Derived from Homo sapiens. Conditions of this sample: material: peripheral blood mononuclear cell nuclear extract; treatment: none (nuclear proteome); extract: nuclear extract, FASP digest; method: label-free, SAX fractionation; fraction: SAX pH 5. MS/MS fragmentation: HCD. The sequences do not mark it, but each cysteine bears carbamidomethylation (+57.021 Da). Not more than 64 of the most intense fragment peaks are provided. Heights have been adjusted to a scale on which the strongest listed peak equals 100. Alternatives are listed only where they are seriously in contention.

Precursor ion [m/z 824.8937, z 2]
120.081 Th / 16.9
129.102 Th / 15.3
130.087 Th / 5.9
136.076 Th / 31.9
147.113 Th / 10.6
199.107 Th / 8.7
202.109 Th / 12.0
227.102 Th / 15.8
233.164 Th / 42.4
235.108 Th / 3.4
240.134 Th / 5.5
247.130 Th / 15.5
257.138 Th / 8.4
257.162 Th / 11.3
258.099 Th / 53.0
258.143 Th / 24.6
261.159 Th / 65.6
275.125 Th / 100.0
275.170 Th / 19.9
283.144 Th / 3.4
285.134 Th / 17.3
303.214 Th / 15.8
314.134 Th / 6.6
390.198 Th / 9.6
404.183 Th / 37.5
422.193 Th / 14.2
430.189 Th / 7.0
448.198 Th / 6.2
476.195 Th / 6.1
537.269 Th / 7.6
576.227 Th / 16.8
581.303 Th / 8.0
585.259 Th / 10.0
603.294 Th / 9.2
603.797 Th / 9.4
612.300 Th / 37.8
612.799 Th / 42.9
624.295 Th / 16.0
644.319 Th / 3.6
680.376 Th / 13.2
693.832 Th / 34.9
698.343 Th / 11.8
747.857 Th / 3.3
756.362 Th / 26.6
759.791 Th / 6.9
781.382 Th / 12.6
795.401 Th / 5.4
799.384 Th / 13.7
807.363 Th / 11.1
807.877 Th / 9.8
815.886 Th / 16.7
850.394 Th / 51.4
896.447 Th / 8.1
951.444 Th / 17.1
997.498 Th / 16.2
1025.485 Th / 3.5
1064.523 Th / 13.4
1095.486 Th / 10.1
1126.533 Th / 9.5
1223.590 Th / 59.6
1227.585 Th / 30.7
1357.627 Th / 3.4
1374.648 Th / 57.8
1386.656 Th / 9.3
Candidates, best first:
1. HHFYLTPESFDQK [99%]
Modifications: none; Molecular formula: C77H105N19O22; Calculated mass: 1647.7682 Da; Share of listed intensity explained: 58%; Protein: Beta-parvin (PARVB, Q9HBI1); Residues: 303-315; Observed mass: 1647.773 Da
Annotated peaks: 147.11 y1; 275.17 y2; 390.20 y3; 537.27 y4; 624.30 y5; 850.39 y7; 951.44 y8; 1064.52 y9; 1227.59 y10; 1374.65 y11; 756.36 y12++; 275.13 b2; 422.19 b3; 585.26 b4; 698.34 b5; 799.38 b6; 896.45 b7; 1025.49 b8; 129.10 y1-H2O; 130.09 y1-NH3; 257.16 y2-H2O; 258.14 y2-NH3; 1357.63 y11-NH3; 747.86 y12-NH3++; 404.18 b3-H2O; 781.38 b6-H2O; 247.13 a2; 815.89 prec-H2O++; 199.11 internal TP; 227.10 internal PE; 235.11 internal SF; 257.14 internal HF-CO; 285.13 internal HF; 314.13 internal PES; 448.20 internal HFY; 576.23 internal PESFD; 120.08 immonium F; 136.08 immonium Y